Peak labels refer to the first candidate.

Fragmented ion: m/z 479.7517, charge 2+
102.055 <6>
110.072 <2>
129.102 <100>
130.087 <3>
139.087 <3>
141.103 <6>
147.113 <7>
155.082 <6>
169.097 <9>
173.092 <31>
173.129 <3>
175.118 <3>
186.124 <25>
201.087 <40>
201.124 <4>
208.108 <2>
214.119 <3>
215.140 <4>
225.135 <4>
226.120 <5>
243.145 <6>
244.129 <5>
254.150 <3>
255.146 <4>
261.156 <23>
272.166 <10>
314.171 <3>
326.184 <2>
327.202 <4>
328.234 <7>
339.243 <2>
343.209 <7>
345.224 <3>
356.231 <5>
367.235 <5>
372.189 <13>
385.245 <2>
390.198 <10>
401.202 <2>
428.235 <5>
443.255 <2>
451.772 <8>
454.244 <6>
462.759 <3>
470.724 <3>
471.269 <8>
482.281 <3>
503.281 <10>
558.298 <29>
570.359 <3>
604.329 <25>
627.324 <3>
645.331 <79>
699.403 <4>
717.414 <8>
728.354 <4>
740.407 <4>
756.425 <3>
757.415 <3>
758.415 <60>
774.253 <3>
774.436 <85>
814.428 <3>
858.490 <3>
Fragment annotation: 175.118 (y1), 343.209 (y3), 471.269 (y4), 558.298 (y5), 645.331 (y6), 758.415 (y7), 201.087 (b2), 314.171 (b3), 401.202 (b4), 255.146 (y2-NH3), 326.184 (y3-NH3), 454.244 (y4-NH3), 627.324 (y6-H2O), 740.407 (y7-H2O), 173.092 (a2), 102.055 (immonium E)
Top hit: AELSSQAPR
Match probability: 0.99
Modifications: none
Mass error: +0.9 ppm
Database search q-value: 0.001
Precursor neutral mass: 957.489 Da
Termini: one end was not made by the enzyme

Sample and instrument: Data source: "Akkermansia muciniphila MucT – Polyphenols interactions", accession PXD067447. Sample organism: Akkermansia muciniphila ATCC BAA-835. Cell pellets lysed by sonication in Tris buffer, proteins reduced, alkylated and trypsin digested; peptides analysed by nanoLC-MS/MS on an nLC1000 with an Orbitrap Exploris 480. Recorded for this sample: strain: MucT (ATCC BAA-835); material: cells; medium: basal medium; treatment: vehicle control; time: 12 h. Proteins were proteolysed with trypsin. Acquisition: HCD on Orbitrap Exploris 480.